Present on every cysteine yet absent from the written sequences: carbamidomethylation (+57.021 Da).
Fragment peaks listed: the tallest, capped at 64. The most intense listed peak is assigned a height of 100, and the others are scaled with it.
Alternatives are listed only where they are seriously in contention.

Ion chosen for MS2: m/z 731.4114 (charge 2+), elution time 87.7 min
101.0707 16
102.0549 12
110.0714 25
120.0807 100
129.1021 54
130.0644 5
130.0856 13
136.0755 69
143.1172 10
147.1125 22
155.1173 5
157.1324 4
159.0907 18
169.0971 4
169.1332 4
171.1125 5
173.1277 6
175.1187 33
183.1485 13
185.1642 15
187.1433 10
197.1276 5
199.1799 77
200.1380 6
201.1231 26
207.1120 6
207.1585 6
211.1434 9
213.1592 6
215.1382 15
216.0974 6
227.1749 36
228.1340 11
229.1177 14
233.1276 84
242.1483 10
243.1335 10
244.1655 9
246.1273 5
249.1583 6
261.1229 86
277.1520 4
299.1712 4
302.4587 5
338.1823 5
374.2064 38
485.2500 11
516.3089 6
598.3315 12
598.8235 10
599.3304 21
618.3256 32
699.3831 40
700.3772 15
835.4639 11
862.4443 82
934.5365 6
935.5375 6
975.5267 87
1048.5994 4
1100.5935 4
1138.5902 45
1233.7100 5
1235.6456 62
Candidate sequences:
1. LLPYLYTLFYR	almost certain, 99%
Mods: none | Chemical formula: C75H108N14O16 | Calculated mass: 1460.8068 Da | Precursor error: +1.0 ppm | Matched intensity: 69% | Bond coverage: 9 of 10 | Protein: P-type domain-containing protein (A0A7M7TAM9) | Neutral mass: 1460.808 Da | Order not shown by the fragments: none
Ion assignments: immonium F at 120.08 | immonium Y at 136.08 | y1 at 175.12 | internal LP-CO at 183.15 | internal TL-CO at 187.14 | internal TL-H2O at 197.13 | a2 at 199.18 | internal LP at 211.14 | internal TL at 215.14 | b2 at 227.17 | internal PY-CO at 233.13 | internal YL-CO at 249.16 | internal PY at 261.12 | internal YL at 277.15 | y2 at 338.18 | internal LPY at 374.21 | y3 at 485.25 | y4 at 598.33 | y9++ at 618.33 | y5 at 699.38 | y6 at 862.44 | y7 at 975.53 | y8 at 1138.59 | y9 at 1235.65

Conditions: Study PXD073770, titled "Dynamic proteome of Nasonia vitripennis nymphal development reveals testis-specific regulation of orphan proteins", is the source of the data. Sample species: Nasonia vitripennis. enzyme=trypsin. Measured on Q Exactive HF.